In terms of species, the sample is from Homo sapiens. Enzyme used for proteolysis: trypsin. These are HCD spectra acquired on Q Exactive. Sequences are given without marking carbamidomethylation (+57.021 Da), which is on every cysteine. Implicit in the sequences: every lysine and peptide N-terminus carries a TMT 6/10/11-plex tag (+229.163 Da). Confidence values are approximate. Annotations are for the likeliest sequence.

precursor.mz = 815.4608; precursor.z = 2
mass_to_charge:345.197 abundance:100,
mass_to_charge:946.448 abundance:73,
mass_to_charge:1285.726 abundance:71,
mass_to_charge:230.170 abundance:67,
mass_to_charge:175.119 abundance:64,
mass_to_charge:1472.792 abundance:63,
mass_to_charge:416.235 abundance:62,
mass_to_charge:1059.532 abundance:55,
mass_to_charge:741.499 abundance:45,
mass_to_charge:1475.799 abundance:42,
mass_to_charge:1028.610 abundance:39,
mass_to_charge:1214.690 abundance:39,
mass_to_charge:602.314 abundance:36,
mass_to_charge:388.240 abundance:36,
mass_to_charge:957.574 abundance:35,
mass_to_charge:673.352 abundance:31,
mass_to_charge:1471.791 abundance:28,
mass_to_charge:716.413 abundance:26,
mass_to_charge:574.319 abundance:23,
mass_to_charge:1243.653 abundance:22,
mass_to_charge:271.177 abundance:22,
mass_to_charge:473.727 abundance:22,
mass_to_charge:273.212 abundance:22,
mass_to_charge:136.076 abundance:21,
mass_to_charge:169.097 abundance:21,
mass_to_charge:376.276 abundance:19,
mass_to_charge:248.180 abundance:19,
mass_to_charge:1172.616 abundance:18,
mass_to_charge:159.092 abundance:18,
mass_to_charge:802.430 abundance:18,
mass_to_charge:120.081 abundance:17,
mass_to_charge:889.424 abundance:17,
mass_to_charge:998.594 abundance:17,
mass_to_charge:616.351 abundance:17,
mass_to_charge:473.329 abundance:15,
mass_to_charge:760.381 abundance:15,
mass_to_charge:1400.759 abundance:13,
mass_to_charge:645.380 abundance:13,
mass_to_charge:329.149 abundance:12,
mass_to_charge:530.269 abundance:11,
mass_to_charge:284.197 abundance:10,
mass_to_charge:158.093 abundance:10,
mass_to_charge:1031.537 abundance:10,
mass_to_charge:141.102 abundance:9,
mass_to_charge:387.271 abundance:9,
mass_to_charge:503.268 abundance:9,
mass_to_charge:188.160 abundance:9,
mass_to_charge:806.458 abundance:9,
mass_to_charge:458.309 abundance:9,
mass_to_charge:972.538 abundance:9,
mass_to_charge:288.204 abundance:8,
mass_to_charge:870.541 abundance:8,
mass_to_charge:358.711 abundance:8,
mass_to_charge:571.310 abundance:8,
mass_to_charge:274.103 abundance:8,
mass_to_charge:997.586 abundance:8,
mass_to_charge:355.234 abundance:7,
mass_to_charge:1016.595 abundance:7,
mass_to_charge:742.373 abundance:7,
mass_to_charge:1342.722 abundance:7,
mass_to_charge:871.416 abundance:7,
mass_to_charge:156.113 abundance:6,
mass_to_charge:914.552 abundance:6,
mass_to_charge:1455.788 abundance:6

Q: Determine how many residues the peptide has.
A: A total of 13 residues.

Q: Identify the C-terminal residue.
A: Arginine (R).

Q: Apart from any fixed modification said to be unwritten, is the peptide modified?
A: No reportable modification.

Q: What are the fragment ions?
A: [(158.093, "y1-NH3"), (159.092, "imm W"), (175.119, "y1"), (230.170, "cleaved tag"), (271.177, "y2-NH3"), (274.103, "internal-SEG"), (284.197, "internal-GLL"), (288.204, "y2"), (345.197, "b1"), (355.234, "internal-GLLA"), (387.271, "y3"), (388.240, "a2"), (416.235, "b2"), (458.309, "y4"), (574.319, "a3"), (602.314, "b3"), (673.352, "b4"), (741.499, "y7"), (742.373, "b5-H2O"), (760.381, "b5"), (806.458, "precursor-H2O++"), (870.541, "y8"), (871.416, "b6-H2O"), (889.424, "b6"), (946.448, "b7"), (957.574, "y9"), (1028.610, "y10"), (1031.537, "a8"), (1059.532, "b8"), (1172.616, "b9"), (1214.690, "y11"), (1243.653, "b10"), (1285.726, "y12"), (1342.722, "b11")]

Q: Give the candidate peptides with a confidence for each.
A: DAWASEGLLAVLR (prob. 0.99)

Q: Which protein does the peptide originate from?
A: RCC1 domain-containing protein 1 (RCCD1, A6NED2), residues 75 to 87.

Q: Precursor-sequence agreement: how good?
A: With a calculated m/z of 815.4617, the error comes to -1.1 ppm.

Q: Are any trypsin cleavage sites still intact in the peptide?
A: No.

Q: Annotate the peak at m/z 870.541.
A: It is y8 at m/z 870.541: the last 8 residues (EGLLAVLR), charge 1+.